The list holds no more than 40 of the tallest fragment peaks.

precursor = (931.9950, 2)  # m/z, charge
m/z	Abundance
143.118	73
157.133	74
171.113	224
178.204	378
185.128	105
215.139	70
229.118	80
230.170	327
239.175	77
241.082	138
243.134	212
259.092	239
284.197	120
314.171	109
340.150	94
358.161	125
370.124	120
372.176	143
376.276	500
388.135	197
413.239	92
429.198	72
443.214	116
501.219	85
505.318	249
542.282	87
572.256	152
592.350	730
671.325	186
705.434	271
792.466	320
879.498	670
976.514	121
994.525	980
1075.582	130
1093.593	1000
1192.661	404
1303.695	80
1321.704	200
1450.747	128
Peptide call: VALEEEVVDSSISEK[+229.1629]
Confidence: 99%
Error: +1.7 ppm
Share of listed intensity explained: 93%
Cleavages seen: 13 of 14
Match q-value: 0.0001
Protein: Polymeric immunoglobulin receptor (Pigr, O70570)
Position in protein: 585-599
Taxon: Mus musculus
Measured neutral mass: 1861.975 Da
Residues the ladder does not order: V1-A2
Peak identities: y1 at 376.276, y2 at 505.318, y3 at 592.350, y4 at 705.434, y5 at 792.466, y6 at 879.498, y7 at 994.525, y8 at 1093.593, y9 at 1192.661, y10 at 1321.704, y11 at 1450.747, b2 at 171.113, b3 at 284.197, b4 at 413.239, b5 at 542.282, b6 at 671.325, y7-18 at 976.514, y8-18 at 1075.582, y10-18 at 1303.695, a2 at 143.118, int(AL-28) at 157.133, int(AL) at 185.128, int(LE-28) at 215.139, int(EV) at 229.118, int(EE-18) at 241.082, int(LE) at 243.134, int(EE) at 259.092, int(ALE) at 314.171, int(EEV-18) at 340.150, int(EEV) at 358.161, int(EEE-18) at 370.124, int(LEE) at 372.176, int(EEE) at 388.135, int(ALEE) at 443.214, int(LEEE) at 501.219, intact tag at 230.170

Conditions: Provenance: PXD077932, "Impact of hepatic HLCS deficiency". Organism: Mus musculus. The sample: run type: fraction series; material: liver; genotype: Hlcs floxed; time: 24 h fasted; tmt mix: eGFP-injected control and iCre-injected Hlcs liver knockout; fraction: 2. The digest was prepared with trypsin. Precursors were fragmented using HCD; instrument: Orbitrap Fusion Lumos.